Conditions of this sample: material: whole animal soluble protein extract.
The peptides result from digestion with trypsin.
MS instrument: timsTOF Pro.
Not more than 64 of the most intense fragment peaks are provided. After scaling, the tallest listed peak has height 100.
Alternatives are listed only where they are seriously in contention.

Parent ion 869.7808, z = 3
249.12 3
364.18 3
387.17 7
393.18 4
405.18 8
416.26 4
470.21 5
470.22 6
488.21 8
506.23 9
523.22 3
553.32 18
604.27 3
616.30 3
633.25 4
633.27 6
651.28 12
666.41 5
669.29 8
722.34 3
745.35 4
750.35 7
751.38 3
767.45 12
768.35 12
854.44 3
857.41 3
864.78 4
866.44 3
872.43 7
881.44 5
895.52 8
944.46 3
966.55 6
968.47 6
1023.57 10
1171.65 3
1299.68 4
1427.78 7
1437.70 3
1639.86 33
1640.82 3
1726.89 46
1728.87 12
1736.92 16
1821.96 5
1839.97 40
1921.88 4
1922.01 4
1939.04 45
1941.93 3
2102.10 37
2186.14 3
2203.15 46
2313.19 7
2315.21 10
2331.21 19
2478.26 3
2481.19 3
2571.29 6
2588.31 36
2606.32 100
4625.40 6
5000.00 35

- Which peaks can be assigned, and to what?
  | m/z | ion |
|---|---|
| 416.26 | y4+ |
| 553.32 | y5+ +H |
| 666.41 | y6+ +I |
| 767.45 | y7+ +T |
| 895.52 | y8+ +Q |
| 966.55 | y9+ +A |
| 1023.57 | y10+ +G |
| 1299.68 | y12+ +EF |
| 1427.78 | y13+ +K |
| 1639.86 | y15+ +PD |
| 1726.89 | y16+ +S |
| 1839.97 | y17+ +L |
| 1939.04 | y18+ +V |
| 2102.10 | y19+ +Y |
| 2203.15 | y20+ +T |
| 2331.21 | y21+ +Q |
| 2478.26 | y22+ +F |
| 405.18 | b3+ +EFQ |
| 506.23 | b4+ +T |
| 669.29 | b5+ +Y |
| 768.35 | b6+ +V |
| 881.44 | b7+ +L |
| 968.47 | b8+ +S |
| 1437.70 | b12+ |
| 1941.93 | b17+ |
| 1821.96 | y17-H2O+ |
| 1922.01 | y18-NH3+ |
| 2186.14 | y20-NH3+ |
| 2313.19 | y21-H2O+ |
| 387.17 | b3-H2O+ |
| 488.21 | b4-H2O+ |
| 651.28 | b5-H2O+ |
| 750.35 | b6-H2O+ |
| 249.12 | a2+ |
| 393.18 | QTY internal |
| 470.22 | PDKE internal |

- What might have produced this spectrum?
  EFQTYVLSPDKEFGAQTIHAIGR
Conf.: 99%
Competing matches: n/a

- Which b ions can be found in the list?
  b3, b4, b5, b6, b7, b8, b12 and b17.